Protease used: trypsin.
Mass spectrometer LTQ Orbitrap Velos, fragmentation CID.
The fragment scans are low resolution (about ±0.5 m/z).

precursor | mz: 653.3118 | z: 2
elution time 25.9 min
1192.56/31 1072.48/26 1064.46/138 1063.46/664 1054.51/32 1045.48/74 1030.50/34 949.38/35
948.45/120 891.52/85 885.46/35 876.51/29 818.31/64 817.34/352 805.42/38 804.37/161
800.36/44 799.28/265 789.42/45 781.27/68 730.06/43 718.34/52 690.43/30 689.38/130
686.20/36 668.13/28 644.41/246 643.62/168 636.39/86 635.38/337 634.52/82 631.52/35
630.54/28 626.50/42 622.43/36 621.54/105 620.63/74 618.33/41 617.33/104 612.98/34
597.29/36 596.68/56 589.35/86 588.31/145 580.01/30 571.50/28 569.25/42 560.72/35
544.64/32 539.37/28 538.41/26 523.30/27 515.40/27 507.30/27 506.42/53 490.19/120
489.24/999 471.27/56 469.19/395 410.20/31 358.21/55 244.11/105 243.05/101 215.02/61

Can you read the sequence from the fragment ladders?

Precursor: m/z 653.3118; charge: 2+; neutral mass: 1304.609 Da.

y ladder as read from the C-terminus, with water plus a proton (19.018) as the base:
y? 489.24: +470.22 = a gap, left open
y? 588.31: +99.07 = V
y? 689.38: +101.07 = T
y? 804.37: +114.99 = D
y? 891.52: +87.15 = S
y? 948.45: +56.93 = G
y? 1063.46: +115.01 = D
y? 1192.56: +129.10 = E
Remainder from the last y ion to MH+: 113.06 = L/I

b series, reading in from the N-terminus, initial value a proton (1.007):
b2 243.05: +242.04 = a gap that may be E + L/I, or K/Q + N (this step gives no order)
b3 358.21: +115.16 = D
b? 617.33: +259.12 = a gap that may be C + R, or K/Q + M (this step gives no order)
b? 718.34: +101.01 = T
b? 817.34: +99.00 = V
b? 1072.48: +255.14 = a gap that may be R + V (this step gives no order)
Delta mass, final b ion to full peptide (MH+ minus water): 215.13 = a gap that may be K/Q + S, or N + T (this step gives no order)

Partial sequence: LEDGSDTV<gap 255.14><gap 215.13>. Leu and Ile weigh the same, so both are written L.

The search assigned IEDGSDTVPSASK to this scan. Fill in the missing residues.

255.14 Da is PSA, whose residues add up to 255.122.
215.13 Da is SK, whose residues add up to 215.127.
Calculated mass 1304.610 Da; observed 1304.609 Da.

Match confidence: almost certain
Peak assignments: 243.05 (b2), 358.21 (b3), 471.27 (y5-H2O), 489.24 (y5), 490.19 (y5 iso1), 588.31 (y6), 617.33 (b6), 618.33 (b6 iso1), 644.41 (p-H2O^2), 689.38 (y7), 690.43 (y7 iso1), 718.34 (b7), 799.28 (b8-H2O), 800.36 (b8-H2O iso1), 804.37 (y8), 805.42 (y8 iso1), 817.34 (b8), 818.31 (b8 iso1), 891.52 (y9), 948.45 (y10), 949.38 (y10 iso1), 1045.48 (y11-H2O), 1054.51 (b11-H2O), 1063.46 (y11), 1064.46 (y11 iso1), 1072.48 (b11), 1192.56 (y12)